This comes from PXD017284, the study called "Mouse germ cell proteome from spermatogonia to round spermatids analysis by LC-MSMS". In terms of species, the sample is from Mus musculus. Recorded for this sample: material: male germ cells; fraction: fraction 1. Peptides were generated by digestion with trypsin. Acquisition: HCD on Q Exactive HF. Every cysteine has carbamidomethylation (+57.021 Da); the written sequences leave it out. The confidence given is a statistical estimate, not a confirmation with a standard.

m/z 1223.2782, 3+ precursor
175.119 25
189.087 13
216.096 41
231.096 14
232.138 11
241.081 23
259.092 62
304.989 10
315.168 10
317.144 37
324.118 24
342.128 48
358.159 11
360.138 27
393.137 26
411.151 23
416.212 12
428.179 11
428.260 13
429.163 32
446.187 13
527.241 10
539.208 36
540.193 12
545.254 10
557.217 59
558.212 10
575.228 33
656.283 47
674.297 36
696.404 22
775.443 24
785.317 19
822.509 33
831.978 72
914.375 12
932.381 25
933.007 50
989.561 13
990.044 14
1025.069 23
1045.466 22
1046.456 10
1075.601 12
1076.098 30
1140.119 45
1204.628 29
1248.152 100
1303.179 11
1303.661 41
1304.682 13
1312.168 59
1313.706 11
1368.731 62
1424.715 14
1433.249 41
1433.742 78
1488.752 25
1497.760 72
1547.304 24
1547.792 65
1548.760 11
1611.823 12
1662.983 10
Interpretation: EETSQVEELQSEETAISDLSAGENIRPLALPVGR (0.99)
Modifications: none | Chemical formula: C154H255N43O60 | Monoisotopic mass: 3666.8224 Da | Mass error: -2.6 ppm | Matched intensity: 82% | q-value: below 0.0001 | Source protein: Protein zwilch homolog (Zwilch, Q8R060) | Residues: 72-105 | Protein's organism: Mus musculus
Assignments: 175.119 is y1, 232.138 is y2, 428.260 is y4, 822.509 is y8, 696.404 is y13++, 775.443 is y15++, 1662.983 is y16, 831.978 is y16++, 933.007 is y18++, 989.561 is y19++, 1025.069 is y20++, 1075.601 is y21++, 1140.119 is y22++, 1204.628 is y23++, 1248.152 is y24++, 1312.168 is y25++, 1368.731 is y26++, 1433.249 is y27++, 1497.760 is y28++, 1547.304 is y29++, 259.092 is b2, 360.138 is b3, 575.228 is b5, 674.297 is b6, 932.381 is b8, 1045.466 is b9, 1303.179 is y25-H2O++, 1303.661 is y25-NH3++, 1424.715 is y27-NH3++, 1488.752 is y28-H2O++, 241.081 is b2-H2O, 342.128 is b3-H2O, 429.163 is b4-H2O, 557.217 is b5-H2O, 558.212 is b5-NH3, 656.283 is b6-H2O, 785.317 is b7-H2O, 914.375 is b8-H2O, 231.096 is a2, 189.087 is int TS, 216.096 is int SQ, 315.168 is int SQV, 317.144 is int TSQ, 358.159 is int VEE, 416.212 is int TSQV, 446.187 is int ETSQ, 1433.742 is y27++ isotope